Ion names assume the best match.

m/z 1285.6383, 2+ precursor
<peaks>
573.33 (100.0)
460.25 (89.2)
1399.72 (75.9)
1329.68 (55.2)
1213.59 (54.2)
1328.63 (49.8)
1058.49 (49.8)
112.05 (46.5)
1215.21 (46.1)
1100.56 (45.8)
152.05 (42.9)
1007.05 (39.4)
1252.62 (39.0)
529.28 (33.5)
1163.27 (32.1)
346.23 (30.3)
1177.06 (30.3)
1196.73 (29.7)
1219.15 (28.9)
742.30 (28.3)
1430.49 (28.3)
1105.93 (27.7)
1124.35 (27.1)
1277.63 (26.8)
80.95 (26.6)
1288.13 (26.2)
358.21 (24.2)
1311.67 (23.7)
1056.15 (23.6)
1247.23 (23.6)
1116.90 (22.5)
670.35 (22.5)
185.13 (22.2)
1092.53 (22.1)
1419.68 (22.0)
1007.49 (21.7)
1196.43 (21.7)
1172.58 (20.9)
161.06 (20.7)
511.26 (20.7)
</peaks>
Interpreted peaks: 460.25 (y4), 573.33 (y5 +I), 1100.56 (y10), 1399.72 (y13 +ADL), 670.35 (b6), 1058.49 (b9 +C(cam)DI), 1311.67 (y12-NH3)
Proposed sequence: ELAGWIC(cam)DILADLNNEAVIDAVR, high, 90%
PTMs: carbamidomethylation on C7 | Molecular formula: C112H180N30O37S | Mass error: -8.8 ppm | Cleavages seen: 6 of 22 | Order taken from the database: E1-I6, C7-I9, A11-L13, N14-V18, D20-R23

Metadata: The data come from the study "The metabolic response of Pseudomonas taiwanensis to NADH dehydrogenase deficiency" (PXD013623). Taxon: Pseudomonas taiwanensis. Recorded for this sample: strain: VLB120; material: cells. Enzyme: trypsin. What were the spectra measured on? 6550 iFunnel Q-TOF LC/MS.